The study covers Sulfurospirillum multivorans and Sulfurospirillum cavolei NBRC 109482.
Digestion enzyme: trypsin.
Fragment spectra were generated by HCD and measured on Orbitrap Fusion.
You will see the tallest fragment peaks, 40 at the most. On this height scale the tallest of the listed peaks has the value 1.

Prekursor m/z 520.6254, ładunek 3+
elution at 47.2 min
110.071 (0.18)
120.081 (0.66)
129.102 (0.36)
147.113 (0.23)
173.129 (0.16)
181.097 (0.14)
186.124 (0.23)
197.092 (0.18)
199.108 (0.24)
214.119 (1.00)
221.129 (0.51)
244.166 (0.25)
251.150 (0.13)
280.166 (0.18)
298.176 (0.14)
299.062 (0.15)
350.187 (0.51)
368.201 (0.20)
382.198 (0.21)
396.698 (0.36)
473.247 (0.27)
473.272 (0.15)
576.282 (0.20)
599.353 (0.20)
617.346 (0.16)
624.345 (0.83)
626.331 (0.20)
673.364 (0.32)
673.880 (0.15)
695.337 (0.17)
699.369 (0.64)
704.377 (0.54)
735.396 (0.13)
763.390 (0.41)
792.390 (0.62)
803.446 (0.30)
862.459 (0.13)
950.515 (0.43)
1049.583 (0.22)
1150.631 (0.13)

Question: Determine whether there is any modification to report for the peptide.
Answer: Nope.

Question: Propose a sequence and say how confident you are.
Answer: VNVPTVFVSGGPMKK
Match confidence: firm

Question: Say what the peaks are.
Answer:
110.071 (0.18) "n/a"
120.081 (0.66) "F immonium"
129.102 (0.36) "y(1)-H2O"
147.113 (0.23) "y(1)"
173.129 (0.16) "n/a"
181.097 (0.14) "PT-H2O internal"
186.124 (0.23) "a(2)"
197.092 (0.18) "b(2)-NH3"
199.108 (0.24) "PT internal"
214.119 (1.00) "b(2)"
221.129 (0.51) "n/a"
244.166 (0.25) "n/a"
251.150 (0.13) "n/a"
280.166 (0.18) "VPT-H2O internal"
298.176 (0.14) "VPT internal"
299.062 (0.15) "n/a"
350.187 (0.51) "n/a"
368.201 (0.20) "n/a"
382.198 (0.21) "n/a"
396.698 (0.36) "n/a"
473.247 (0.27) "n/a"
473.272 (0.15) "n/a"
576.282 (0.20) "n/a"
599.353 (0.20) "n/a"
617.346 (0.16) "y(6)"
624.345 (0.83) "y(12)++"
626.331 (0.20) "n/a"
673.364 (0.32) "n/a"
673.880 (0.15) "y(13)++"
695.337 (0.17) "n/a"
699.369 (0.64) "n/a"
704.377 (0.54) "y(7)"
735.396 (0.13) "n/a"
763.390 (0.41) "n/a"
792.390 (0.62) "n/a"
803.446 (0.30) "y(8)"
862.459 (0.13) "n/a"
950.515 (0.43) "y(9)"
1049.583 (0.22) "y(10)"
1150.631 (0.13) "y(11)"

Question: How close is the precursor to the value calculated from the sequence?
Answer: The calculated value is m/z 520.6253, and the resulting error is +0.2 ppm.

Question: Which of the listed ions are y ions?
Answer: y1, y6, y7, y8, y9, y10, y11, y12 and y13.

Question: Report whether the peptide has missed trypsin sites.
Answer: 1, on the C-terminal side of K14.

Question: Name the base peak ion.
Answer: That peak, m/z 214.119, is b(2): the first 2 residues (VN), charge 1+.